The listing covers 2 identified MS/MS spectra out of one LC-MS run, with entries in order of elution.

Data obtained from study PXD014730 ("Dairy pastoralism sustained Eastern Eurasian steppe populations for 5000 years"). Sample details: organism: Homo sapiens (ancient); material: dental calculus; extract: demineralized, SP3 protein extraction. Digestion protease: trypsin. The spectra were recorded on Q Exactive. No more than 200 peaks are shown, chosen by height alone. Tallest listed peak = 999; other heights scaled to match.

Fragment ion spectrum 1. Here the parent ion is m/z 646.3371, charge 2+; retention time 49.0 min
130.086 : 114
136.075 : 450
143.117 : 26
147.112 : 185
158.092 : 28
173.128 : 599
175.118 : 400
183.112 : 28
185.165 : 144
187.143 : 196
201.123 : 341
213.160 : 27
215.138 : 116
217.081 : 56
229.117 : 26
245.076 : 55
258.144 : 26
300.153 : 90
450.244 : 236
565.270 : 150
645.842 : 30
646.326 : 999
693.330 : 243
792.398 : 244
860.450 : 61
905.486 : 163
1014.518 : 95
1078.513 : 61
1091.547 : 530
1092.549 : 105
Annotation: 646.33 is parent^2 | 173.13 is a2 | 1091.55 is y9 | 175.12 is y1 | 201.12 is b2 | 792.40 is y6 | 693.33 is y5 | 450.24 is y3 | 905.49 is y7 | 565.27 is y4 | 185.17 is int. LV-28 | 1092.55 is y9 M+1 | 300.15 is int. GEL | 183.11 is b2-18 | 158.09 is y1-17 | 213.16 is int. LV | 258.14 is b3
Matches: {"TVGELVQN[Deamidated]QFR": 0.85, "TVGELVQNQ[Deamidated]FR": 0.10}
Elemental formula: C56H90N16O19
Error: +2.2 ppm
Share of listed intensity explained: 75%
Backbone bonds with an ion: 8 of 10

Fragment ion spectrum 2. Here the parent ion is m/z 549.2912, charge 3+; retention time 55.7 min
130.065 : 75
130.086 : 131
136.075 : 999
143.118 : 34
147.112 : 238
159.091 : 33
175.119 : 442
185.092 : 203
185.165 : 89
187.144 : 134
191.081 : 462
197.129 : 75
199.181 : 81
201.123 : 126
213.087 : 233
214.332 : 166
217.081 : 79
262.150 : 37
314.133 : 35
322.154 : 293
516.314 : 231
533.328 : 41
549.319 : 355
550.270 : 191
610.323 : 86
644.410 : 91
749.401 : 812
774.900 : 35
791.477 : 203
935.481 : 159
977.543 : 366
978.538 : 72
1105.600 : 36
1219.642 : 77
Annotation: 175.12 is y1 | 977.54 is y8 | 213.09 is b2 | 516.31 is y4 | 791.48 is y6 | 185.09 is a2 | 644.41 is y5 | 610.32 is y10^2 | 1219.64 is y10 | 978.54 is y8 M+1 | 1105.60 is y9 | 314.13 is b3 | 774.90 is y13^2
Matches: {"PDTLNQGEFKELVR": 0.99}
Elemental formula: C72H116N20O24
Error: +2.8 ppm
Share of listed intensity explained: 31%
Backbone bonds with an ion: 10 of 13